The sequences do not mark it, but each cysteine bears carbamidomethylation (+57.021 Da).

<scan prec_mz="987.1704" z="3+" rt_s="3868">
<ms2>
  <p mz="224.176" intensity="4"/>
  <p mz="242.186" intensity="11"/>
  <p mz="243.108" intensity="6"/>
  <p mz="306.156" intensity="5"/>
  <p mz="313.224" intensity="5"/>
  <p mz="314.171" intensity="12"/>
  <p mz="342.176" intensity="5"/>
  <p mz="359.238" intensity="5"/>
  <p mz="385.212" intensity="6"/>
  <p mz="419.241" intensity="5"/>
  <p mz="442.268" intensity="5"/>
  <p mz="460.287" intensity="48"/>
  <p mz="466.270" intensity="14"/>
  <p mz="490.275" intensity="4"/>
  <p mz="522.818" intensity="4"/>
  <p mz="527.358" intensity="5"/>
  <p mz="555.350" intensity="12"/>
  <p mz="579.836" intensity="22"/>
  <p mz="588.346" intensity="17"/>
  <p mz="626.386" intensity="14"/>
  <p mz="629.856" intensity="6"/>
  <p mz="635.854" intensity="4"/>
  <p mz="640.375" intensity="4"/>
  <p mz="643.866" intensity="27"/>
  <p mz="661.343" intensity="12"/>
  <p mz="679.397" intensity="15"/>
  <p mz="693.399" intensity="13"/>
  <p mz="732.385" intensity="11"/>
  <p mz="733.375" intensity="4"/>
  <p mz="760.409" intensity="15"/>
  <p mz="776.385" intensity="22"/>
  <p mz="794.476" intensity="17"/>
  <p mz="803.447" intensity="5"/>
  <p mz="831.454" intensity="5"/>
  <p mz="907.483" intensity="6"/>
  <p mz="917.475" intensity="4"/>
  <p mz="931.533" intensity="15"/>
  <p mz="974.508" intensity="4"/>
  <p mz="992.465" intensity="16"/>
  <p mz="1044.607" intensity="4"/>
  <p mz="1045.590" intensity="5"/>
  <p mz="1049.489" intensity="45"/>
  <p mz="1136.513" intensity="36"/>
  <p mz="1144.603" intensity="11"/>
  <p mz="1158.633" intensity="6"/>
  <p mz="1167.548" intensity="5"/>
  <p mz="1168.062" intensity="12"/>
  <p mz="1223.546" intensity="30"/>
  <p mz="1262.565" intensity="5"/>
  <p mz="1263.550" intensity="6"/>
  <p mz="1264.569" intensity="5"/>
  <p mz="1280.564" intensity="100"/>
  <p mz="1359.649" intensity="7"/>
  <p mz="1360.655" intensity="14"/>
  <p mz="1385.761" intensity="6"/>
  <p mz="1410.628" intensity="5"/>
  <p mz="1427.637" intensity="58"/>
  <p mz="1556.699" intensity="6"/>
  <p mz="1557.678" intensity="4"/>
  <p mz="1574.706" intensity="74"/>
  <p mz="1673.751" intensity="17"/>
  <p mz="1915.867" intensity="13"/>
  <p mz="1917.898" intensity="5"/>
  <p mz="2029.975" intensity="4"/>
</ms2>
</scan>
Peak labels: y13+ (1280.564); y15+ (1574.706); y14+ (1427.637); y4+ (460.287); y10+ (1049.489); y11+ (1136.513); y12+ (1223.546); b12++ (643.866); b11++ (579.836); y7+ (776.385); b8+ (794.476); y16+ (1673.751); y9+ (992.465); b9+ (931.533); b6+ (626.386); b9++ (466.270); b13++ (693.399); y18+ (1915.867); internal-LAE (314.171); b5+ (555.350); internal-PAHINQ (661.343); b2+ (242.186); y26++ (1359.649); y15-H2O+ (1556.699); y13-NH3+ (1263.550); internal-NQ (243.108); internal-PAH (306.156); y13-H2O+ (1262.565); b4+ (442.268); b3+ (313.224); b15-H2O++ (831.454); internal-PAHI (419.241); y22++ (1167.548); a5+ (527.358); y3+ (359.238); internal-NQV (342.176); y14-NH3+ (1410.628); y15-NH3+ (1557.678); b10++ (522.818); b10+ (1044.607); b2-H2O+ (224.176)
Assignment: KLAEIAPAHINQVFFGSSGSESNDTAIR
Match confidence: tentative
Close rivals: KLAELAPAHLNQVFFGSSGSESNDTAIR, tentative

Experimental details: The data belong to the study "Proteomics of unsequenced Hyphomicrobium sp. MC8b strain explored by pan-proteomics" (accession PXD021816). Sample source (organism): Hyphomicrobium sp. MC8b. Sample details: strain: MC8b; material: cells; medium: mineral minimal medium; time: exponential phase; genome: PRJEB40967. The enzyme used for digestion was trypsin. The measurements were made on Q Exactive HF.